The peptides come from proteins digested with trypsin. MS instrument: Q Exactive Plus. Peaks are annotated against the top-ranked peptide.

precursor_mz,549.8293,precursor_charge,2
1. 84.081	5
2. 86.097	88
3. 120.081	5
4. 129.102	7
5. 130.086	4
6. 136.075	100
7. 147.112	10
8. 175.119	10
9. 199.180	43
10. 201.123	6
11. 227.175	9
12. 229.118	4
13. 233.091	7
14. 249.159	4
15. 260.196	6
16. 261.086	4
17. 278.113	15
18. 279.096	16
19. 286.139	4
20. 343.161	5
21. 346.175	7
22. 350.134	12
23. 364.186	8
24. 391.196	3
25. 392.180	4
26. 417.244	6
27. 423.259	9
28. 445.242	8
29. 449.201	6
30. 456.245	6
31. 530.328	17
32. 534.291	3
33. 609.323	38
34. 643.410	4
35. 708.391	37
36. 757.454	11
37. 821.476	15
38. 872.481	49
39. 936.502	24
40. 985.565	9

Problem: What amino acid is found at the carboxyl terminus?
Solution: Arginine [R].

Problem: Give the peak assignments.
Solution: y1+ 175.119; y3+ 417.244; y4+ 530.328; y5+ 643.410; y6+ 757.454; y7+ 872.481; y8+ 985.565; b2+ 227.175; b4+ 456.245; a2+ 199.180; internal IDN 343.161; imm. L/I 86.097

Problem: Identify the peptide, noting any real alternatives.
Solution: IIDNILIER
Chance of being right: 0.99

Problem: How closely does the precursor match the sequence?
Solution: Referenced to the computed m/z of 549.8295, the error is -0.4 ppm.

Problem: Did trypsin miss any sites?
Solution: No.

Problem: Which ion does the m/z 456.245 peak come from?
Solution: For m/z 456.245, the assignment is b4+: the first 4 residues (IIDN), charge 1+.

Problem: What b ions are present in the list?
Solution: b2 and b4.